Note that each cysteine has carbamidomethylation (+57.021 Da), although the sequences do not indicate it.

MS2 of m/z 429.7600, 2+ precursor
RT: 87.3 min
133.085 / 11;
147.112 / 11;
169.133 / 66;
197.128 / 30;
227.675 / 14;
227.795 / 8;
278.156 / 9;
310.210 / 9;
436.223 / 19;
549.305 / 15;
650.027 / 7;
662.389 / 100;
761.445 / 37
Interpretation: PVLISAMK
Confidence: very high, 99%
Other possibilities: none close
Chemical formula: C39H71N9O10S | Mass error: +1.1 ppm | Explained intensity: 88% | Backbone bonds with an ion: 6 of 7 | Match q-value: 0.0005 | Protein match: Vinculin (VCL, P18206) | Protein's organism: Homo sapiens | Precursor neutral mass: 857.505 Da | Stretches of unproven order: S5-A6
Annotated peaks:
133.085 / 11 ?;
147.112 / 11 y1;
169.133 / 66 a2;
197.128 / 30 b2;
227.675 / 14 ?;
227.795 / 8 ?;
278.156 / 9 y2;
310.210 / 9 b3;
436.223 / 19 y4;
549.305 / 15 y5;
650.027 / 7 ?;
662.389 / 100 y6;
761.445 / 37 y7

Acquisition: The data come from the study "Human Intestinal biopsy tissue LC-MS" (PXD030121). Sample organism: Homo sapiens. The sample: material: colon biopsy tissue; clinical group: severe ulcerative colitis; treatment: none (no infliximab history). The peptides come from proteins digested with trypsin. Setup: Orbitrap Exploris 480, HCD.